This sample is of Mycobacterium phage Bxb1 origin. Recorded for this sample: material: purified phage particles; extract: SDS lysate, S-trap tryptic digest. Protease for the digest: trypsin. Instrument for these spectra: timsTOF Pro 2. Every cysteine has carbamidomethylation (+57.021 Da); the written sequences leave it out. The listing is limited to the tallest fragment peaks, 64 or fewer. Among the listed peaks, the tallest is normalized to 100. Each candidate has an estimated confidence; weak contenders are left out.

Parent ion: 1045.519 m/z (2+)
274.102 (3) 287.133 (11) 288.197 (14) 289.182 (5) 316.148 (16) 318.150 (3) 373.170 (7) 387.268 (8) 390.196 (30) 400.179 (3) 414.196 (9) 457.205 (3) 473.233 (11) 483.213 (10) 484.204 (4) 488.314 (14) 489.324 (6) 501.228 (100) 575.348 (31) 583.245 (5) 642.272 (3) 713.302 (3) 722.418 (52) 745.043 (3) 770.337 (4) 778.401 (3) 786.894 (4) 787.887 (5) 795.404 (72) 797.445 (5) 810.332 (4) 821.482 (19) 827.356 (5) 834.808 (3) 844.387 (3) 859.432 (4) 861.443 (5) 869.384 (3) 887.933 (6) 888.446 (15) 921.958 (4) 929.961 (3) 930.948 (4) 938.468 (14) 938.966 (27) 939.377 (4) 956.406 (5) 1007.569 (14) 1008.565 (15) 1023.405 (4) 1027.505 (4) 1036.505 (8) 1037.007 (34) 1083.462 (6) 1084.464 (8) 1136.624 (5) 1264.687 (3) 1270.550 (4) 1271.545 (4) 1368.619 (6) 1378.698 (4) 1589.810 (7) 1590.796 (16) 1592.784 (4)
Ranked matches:
1. DVTGQPDNQQWVFSTVLR 99%
Modifications: none; Explained intensity: 72%; Cleavages seen: 12 of 17; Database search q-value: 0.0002; Organism: Mycobacterium phage; Precursor neutral mass: 2089.023 Da; Order not shown by the fragments: D1-V2, P6-D7, V16-R18
Peak annotations:
internal TGQ: 287.13
b3: 316.15
b4: 373.17
y3: 387.27
a5: 473.23
b5-H2O: 483.21
b5-NH3: 484.20
y4: 488.31
b5: 501.23
y5: 575.35
internal PDNQQ: 583.25
b7: 713.30
y6: 722.42
y13-NH3 2+: 786.89
y13 2+: 795.40
b8-NH3: 810.33
y7: 821.48
b8: 827.36
y14 2+: 859.43
y15 2+: 887.93
y16-NH3 2+: 929.96
y16 2+: 938.47
y16 2+ 13C: 938.97
y8: 1007.57
y8 13C: 1008.57
p-H2O 2+: 1036.51
p-NH3 2+: 1037.01
b10: 1083.46
b12: 1368.62
y13: 1589.81